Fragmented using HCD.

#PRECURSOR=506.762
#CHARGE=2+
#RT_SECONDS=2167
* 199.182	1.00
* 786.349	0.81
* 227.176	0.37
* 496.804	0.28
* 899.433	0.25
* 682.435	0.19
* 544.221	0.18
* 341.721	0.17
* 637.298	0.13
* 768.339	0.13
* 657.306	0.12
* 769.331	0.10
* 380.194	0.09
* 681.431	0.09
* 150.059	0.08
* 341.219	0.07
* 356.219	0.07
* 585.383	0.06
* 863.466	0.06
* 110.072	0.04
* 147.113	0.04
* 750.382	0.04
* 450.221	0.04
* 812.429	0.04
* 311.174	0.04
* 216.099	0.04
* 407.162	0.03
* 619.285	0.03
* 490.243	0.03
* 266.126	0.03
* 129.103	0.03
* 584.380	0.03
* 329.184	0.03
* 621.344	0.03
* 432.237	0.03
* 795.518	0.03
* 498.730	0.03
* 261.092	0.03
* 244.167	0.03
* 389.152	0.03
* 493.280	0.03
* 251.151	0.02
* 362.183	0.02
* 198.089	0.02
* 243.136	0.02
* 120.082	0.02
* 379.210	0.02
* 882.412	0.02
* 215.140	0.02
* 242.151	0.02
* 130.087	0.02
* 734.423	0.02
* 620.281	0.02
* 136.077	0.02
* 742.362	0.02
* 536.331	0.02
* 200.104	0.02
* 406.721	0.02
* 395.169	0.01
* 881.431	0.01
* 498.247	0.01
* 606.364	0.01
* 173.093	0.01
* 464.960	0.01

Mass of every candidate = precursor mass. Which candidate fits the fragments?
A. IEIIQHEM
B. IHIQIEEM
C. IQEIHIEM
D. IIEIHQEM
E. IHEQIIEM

D fits best.

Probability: 99%
Annotation:
y1	150.059
y3	407.162
y4	544.221
y5	657.306
y6	786.349
y7	899.433
y7(2+)	450.221
b2	227.176
b3	356.219
b5	606.364
b6	734.423
b7	863.466
b7(2+)	432.237
y2-18	261.092
y3-18	389.152
y6-18	768.339
y7-18	881.431
y7-17	882.412
a2	199.182
prec-17(2+)	498.247
int IE-28	215.140
int IE	243.136
int IH	251.151
int HQ	266.126
int EIH-18	362.183
int IHQ	379.210
int EIH	380.194
int HQE	395.169
int IEIH	493.280
immonium H	110.072